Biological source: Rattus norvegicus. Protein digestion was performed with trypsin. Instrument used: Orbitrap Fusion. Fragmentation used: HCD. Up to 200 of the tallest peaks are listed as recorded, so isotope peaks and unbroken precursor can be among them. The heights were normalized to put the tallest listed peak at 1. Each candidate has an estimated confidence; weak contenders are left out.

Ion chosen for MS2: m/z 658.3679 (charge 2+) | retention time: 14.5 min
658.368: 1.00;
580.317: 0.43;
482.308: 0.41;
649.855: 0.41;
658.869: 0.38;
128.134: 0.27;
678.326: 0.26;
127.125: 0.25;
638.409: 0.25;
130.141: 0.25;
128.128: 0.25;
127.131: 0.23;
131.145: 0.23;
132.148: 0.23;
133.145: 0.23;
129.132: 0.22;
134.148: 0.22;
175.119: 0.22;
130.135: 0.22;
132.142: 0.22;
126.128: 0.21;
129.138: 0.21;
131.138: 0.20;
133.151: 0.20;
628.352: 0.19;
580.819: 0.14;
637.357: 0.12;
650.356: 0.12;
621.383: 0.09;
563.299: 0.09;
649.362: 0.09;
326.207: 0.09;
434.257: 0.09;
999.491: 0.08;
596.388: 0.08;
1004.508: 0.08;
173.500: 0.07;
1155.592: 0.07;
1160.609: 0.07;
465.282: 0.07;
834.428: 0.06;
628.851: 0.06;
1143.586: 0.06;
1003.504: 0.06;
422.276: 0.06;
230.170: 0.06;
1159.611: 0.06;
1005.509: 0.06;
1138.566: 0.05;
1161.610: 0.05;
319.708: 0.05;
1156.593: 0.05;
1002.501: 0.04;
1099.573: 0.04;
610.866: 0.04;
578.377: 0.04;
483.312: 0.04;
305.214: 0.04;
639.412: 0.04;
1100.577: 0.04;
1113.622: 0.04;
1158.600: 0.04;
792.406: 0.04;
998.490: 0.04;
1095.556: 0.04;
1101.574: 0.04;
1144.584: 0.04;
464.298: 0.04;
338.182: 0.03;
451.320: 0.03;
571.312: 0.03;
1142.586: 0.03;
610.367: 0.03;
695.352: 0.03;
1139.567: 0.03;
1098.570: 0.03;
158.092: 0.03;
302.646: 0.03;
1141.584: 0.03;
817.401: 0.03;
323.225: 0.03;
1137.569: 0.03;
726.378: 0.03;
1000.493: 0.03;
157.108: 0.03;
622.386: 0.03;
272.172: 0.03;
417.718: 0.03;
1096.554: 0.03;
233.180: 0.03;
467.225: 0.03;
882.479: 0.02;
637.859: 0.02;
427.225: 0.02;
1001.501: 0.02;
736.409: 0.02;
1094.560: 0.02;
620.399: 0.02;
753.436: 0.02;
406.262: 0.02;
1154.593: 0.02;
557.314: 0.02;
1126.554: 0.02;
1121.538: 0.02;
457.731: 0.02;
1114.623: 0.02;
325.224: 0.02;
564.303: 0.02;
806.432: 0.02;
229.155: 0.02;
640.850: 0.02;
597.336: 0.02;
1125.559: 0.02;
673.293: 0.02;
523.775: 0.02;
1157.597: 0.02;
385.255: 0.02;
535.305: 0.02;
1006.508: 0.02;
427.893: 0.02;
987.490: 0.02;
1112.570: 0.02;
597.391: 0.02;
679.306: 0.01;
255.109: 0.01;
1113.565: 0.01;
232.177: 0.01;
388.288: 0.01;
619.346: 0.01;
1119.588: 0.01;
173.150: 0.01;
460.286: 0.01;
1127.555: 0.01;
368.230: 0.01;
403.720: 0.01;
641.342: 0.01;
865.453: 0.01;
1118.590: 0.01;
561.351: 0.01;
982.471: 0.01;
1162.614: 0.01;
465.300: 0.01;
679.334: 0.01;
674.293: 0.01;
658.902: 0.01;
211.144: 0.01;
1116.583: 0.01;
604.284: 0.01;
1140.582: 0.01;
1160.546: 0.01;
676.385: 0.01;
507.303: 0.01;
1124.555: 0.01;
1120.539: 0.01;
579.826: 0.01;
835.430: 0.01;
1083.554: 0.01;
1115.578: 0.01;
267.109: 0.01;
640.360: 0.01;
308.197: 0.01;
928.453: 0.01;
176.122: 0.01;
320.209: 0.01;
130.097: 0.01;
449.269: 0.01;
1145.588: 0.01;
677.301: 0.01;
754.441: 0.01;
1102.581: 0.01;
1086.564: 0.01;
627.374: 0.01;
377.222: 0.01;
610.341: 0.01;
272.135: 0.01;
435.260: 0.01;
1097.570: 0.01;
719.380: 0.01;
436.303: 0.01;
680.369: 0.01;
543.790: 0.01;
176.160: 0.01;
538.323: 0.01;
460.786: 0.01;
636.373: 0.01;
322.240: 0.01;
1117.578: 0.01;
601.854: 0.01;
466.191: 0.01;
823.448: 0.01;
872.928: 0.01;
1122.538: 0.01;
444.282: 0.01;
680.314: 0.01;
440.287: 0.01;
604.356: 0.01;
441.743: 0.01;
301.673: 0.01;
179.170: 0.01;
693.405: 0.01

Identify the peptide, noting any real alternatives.
(+304.21)-EEDRPPLR
Est. probability: 99%
Competing matches: none close

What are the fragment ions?
p++ (658.368), y4+ (482.308), p-NH3++ (649.855), p++ isotope (658.869), tag reporter (128.134), b3+ (678.326), tag reporter (127.125), y5+ (638.409), tag reporter (130.141), tag reporter (128.128), tag reporter (127.131), tag reporter (131.145), tag reporter (132.148), tag reporter (133.145), tag reporter (129.132), tag reporter (134.148), y1+ (175.119), tag reporter (130.135), tag reporter (132.142), tag reporter (126.128), tag reporter (129.138), tag reporter (131.138), tag reporter (133.151), p-NH3++ isotope (650.356), y5-NH3+ (621.383), b2+ (563.299), p-H2O++ (649.362), b1+ (434.257), y4-NH3+ (465.282), b4+ (834.428), y5++ (319.708), y4+ isotope (483.312), intact tag (305.214), y5+ isotope (639.412), y4-H2O+ (464.298), b7++ (571.312), y1-NH3+ (158.092), b4-NH3+ (817.401), y1-H2O+ (157.108), y5-NH3+ isotope (622.386), b4++ (417.718), y7+ (882.479), y6-NH3+ (736.409), y6+ (753.436), a1+ (406.262), b5-NH3++ (457.731), b2+ isotope (564.303), a4+ (806.432), y3+ (385.255), a2+ (535.305), y3-NH3+ (368.230), y7-NH3+ (865.453), y4-H2O+ isotope (465.300), b3+ isotope (679.334), PL internal (211.144), b4+ isotope (835.430), PPL internal (308.197), y1+ isotope (176.122), y5++ isotope (320.209), y6+ isotope (754.441), y6++ (377.222), DR internal (272.135), b1+ isotope (435.260), y7++ (441.743)

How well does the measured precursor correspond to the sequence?
We calculate m/z 658.3681, so the error is -0.3 ppm.

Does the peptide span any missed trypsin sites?
The peptide contains none.